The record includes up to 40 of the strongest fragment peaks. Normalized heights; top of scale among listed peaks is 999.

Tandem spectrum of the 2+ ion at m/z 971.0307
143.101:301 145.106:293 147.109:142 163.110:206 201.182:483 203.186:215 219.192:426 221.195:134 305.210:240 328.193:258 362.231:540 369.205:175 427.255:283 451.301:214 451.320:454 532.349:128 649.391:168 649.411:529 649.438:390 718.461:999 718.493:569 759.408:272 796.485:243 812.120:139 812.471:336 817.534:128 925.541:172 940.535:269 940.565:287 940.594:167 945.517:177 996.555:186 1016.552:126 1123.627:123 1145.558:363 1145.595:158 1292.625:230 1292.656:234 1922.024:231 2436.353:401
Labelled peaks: 305.210 is tag ion; 362.231 is b1; 451.320 is y1; 649.411 is y3; 759.408 is b4; 796.485 is y4; 925.541 is y5; 996.555 is y6; 1145.558 is b7; 1292.625 is b8
Peptide: (+304.21)-GPWNWAEFPTK(+304.21) (prob. 99%)
Modifications: an iTRAQ 8-plex tag on the N-terminus and an iTRAQ 8-plex tag on K11
Chemical formula: C79[13C]14H133N21[15N]2O22
Monoisotopic mass: 1940.0406 Da
Share of listed intensity explained: 28%
Cleavages seen: 7 of 10
Neutral mass: 1940.047 Da
Stretches of unproven order: P2-N4, P9-T10

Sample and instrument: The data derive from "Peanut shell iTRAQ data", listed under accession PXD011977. The specimen is from Arachis hypogaea. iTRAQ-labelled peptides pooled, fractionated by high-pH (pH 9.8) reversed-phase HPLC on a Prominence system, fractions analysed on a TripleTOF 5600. Experimental condition: run type: fraction series; material: shell; extract: high-pH reversed-phase peptide fraction; itraq channels: mixed treatment conditions. Enzymatic digestion was performed using trypsin. Analysis was carried out on TripleTOF 5600.